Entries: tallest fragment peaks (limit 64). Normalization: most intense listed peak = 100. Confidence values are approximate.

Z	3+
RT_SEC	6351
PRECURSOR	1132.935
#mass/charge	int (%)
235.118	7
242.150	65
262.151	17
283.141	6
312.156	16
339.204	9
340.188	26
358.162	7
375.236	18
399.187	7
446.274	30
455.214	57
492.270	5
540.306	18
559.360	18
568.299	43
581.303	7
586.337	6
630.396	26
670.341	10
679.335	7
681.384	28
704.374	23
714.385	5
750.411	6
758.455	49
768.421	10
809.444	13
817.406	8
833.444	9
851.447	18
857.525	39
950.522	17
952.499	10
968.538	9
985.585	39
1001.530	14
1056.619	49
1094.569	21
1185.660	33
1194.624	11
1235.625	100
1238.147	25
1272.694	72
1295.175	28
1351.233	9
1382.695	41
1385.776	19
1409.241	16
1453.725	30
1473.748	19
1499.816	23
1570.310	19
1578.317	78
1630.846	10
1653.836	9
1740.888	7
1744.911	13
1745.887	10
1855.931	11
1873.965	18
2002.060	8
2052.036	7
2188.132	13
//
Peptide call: IQPLEDIISTVWKENMNLSEAQVQALALSR
Probability correct: 99%
PTMs: none
Chemical formula: C149H246N40O48S
Explained intensity: 66%
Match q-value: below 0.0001
Protein: Transcriptional regulator ATRX (Atrx, Q61687)
Residues the ladder does not order: I1-Q2, L4-D6, T10-V11, S29-R30
Identified fragments: b2 = 242.150; y2 = 262.151; b3 = 339.204; PLE internal = 340.188; LED internal = 358.162; y3 = 375.236; y4 = 446.274; PLED internal = 455.214; y5 = 559.360; PLEDI internal = 568.299; y6 = 630.396; b6-NH3 = 679.335; PLEDII internal = 681.384; y14++ = 750.411; y7 = 758.455; b7 = 809.444; y8 = 857.525; y9 = 985.585; y18++ = 1001.530; y10 = 1056.619; y19++ = 1094.569; y11 = 1185.660; y21++ = 1194.624; y22++ = 1238.147; y12 = 1272.694; y24++ = 1351.233; y13 = 1385.776; y14 = 1499.816; y28++ = 1578.317; y15 = 1630.846; y16 = 1744.911; y17-H2O = 1855.931; y17 = 1873.965; y18 = 2002.060; y19 = 2188.132

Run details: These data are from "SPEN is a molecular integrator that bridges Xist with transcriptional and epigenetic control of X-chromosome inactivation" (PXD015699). Taxonomy: Mus musculus. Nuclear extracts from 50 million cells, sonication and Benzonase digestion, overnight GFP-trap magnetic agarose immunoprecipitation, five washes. Recorded for this sample: material: nuclear extract; extract: GFP-trap immunoprecipitate. Proteolysis: trypsin. Fragmentation: HCD; instrument: Q Exactive HF-X.